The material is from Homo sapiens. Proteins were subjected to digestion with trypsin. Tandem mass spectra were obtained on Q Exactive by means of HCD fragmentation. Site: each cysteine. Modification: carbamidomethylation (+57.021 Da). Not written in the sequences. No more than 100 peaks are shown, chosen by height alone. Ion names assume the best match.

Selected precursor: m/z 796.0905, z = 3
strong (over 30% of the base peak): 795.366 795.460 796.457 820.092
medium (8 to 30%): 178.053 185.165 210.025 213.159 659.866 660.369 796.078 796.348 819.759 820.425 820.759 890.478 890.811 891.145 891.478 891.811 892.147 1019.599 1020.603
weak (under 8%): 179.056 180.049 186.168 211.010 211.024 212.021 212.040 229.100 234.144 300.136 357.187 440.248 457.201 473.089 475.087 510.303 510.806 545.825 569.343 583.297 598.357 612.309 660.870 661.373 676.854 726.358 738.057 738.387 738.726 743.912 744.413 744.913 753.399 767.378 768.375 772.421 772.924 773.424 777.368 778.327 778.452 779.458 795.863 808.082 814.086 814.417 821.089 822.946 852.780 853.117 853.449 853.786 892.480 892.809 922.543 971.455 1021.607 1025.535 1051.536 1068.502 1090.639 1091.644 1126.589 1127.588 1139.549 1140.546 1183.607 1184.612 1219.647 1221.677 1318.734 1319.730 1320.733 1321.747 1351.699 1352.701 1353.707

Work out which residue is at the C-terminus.
Lysine (K).

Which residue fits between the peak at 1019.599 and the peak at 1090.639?
Subtraction gives 71.040, which matches the residue mass of alanine (A) (71.037).

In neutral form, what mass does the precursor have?
2385.250 Da, which is the difference m/z − 1.00728 multiplied by 3.

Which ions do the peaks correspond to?
234.144  y2+
598.357  y6+
922.543  y9+
1019.599  y10+
510.303  y10++
1090.639  y11+
545.825  y11++
1221.677  y12+
1318.734  y13+
659.866  y13++
743.912  y15++
772.421  y16++
822.946  y17++
1068.502  b11+
796.078  parent+++
300.136  int(APM)
457.201  int(PGTNS)
510.806  y10++ 13C
660.369  y13++ 13C
660.870  y13++ 13C2
661.373  y13++ 13C3
744.413  y15++ 13C
744.913  y15++ 13C2
772.924  y16++ 13C
773.424  y16++ 13C2
1020.603  y10+ 13C
1021.607  y10+ 13C2
1091.644  y11+ 13C
1319.730  y13+ 13C
1320.733  y13+ 13C2
1321.747  y13+ 13C3

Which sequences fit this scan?
ERPGTNSTGPAPMAPPRAPGPLSK
Estimated confidence: probable

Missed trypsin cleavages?
Missed after R17; count 1.

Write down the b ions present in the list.
b11.